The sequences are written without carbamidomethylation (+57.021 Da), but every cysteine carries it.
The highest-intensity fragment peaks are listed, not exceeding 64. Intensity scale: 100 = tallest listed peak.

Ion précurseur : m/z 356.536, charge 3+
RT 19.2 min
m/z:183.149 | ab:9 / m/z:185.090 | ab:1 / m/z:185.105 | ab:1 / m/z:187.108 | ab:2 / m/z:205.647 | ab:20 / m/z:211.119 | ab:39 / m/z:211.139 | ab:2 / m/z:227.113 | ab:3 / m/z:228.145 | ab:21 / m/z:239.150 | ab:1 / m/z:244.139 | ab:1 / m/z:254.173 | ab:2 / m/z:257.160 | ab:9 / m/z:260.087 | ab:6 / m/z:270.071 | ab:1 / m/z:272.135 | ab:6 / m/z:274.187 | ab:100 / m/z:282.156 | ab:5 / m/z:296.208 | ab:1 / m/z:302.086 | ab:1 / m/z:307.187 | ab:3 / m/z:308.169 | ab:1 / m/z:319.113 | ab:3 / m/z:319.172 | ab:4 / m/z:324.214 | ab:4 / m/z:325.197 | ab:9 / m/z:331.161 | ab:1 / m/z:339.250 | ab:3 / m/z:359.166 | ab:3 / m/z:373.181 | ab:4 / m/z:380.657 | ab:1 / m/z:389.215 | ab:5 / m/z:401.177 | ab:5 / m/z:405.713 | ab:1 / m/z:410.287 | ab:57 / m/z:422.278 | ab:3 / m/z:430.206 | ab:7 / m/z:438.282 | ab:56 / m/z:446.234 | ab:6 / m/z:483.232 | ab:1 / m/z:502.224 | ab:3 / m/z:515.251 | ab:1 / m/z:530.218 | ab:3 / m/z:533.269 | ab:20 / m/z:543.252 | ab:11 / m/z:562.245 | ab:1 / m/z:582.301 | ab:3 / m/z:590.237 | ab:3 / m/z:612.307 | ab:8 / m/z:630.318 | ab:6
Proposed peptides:
  ARPLPSGDVR 99%
Modified residues: none; Calculated mass: 1066.5883 Da; Explained intensity: 74%; Backbone bonds with an ion: 7 of 9; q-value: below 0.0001; Species: Leishmania mexicana; Measured neutral mass: 1066.586 Da; Residues the ladder does not order: A1-R2, V9-R10
Identified fragments:
m/z:183.149 | ab:9 | annotation:? / m/z:185.090 | ab:1 | annotation:internal PS / m/z:185.105 | ab:1 | annotation:? / m/z:187.108 | ab:2 | annotation:? / m/z:205.647 | ab:20 | annotation:? / m/z:211.119 | ab:39 | annotation:b(2)-NH3 / m/z:211.139 | ab:2 | annotation:? / m/z:227.113 | ab:3 | annotation:? / m/z:228.145 | ab:21 | annotation:b(2) / m/z:239.150 | ab:1 | annotation:? / m/z:244.139 | ab:1 | annotation:? / m/z:254.173 | ab:2 | annotation:? / m/z:257.160 | ab:9 | annotation:y(2)-NH3 / m/z:260.087 | ab:6 | annotation:internal SGD / m/z:270.071 | ab:1 | annotation:? / m/z:272.135 | ab:6 | annotation:? / m/z:274.187 | ab:100 | annotation:y(2) / m/z:282.156 | ab:5 | annotation:? / m/z:296.208 | ab:1 | annotation:? / m/z:302.086 | ab:1 | annotation:? / m/z:307.187 | ab:3 | annotation:b(3)-H2O / m/z:308.169 | ab:1 | annotation:b(3)-NH3 / m/z:319.113 | ab:3 | annotation:? / m/z:319.172 | ab:4 | annotation:? / m/z:324.214 | ab:4 | annotation:? / m/z:325.197 | ab:9 | annotation:b(3) / m/z:331.161 | ab:1 | annotation:? / m/z:339.250 | ab:3 | annotation:? / m/z:359.166 | ab:3 | annotation:? / m/z:373.181 | ab:4 | annotation:? / m/z:380.657 | ab:1 | annotation:? / m/z:389.215 | ab:5 | annotation:y(3) / m/z:401.177 | ab:5 | annotation:? / m/z:405.713 | ab:1 | annotation:? / m/z:410.287 | ab:57 | annotation:a(4) / m/z:422.278 | ab:3 | annotation:? / m/z:430.206 | ab:7 | annotation:? / m/z:438.282 | ab:56 | annotation:b(4) / m/z:446.234 | ab:6 | annotation:y(4) / m/z:483.232 | ab:1 | annotation:? / m/z:502.224 | ab:3 | annotation:? / m/z:515.251 | ab:1 | annotation:y(5)-H2O / m/z:530.218 | ab:3 | annotation:? / m/z:533.269 | ab:20 | annotation:y(5) / m/z:543.252 | ab:11 | annotation:? / m/z:562.245 | ab:1 | annotation:? / m/z:582.301 | ab:3 | annotation:? / m/z:590.237 | ab:3 | annotation:? / m/z:612.307 | ab:8 | annotation:y(6)-H2O / m/z:630.318 | ab:6 | annotation:y(6)

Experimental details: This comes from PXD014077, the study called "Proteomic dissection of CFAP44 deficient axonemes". Species sampled: Leishmania mexicana MHOM/GT/2001/U1103. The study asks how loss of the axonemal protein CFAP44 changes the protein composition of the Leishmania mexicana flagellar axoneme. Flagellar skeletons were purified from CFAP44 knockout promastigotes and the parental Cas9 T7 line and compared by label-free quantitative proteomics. Conditions of this sample: strain: MHOM/GT/2001/U1103 Cas9 T7; material: flagellar skeletons (axonemes) of promastigotes; genotype: parental (Cas9 T7); extract: detergent- and salt-insoluble flagellar skeleton fraction. Digestion was done with trypsin. The fragmentation method was HCD, and the measurements were made on Q Exactive.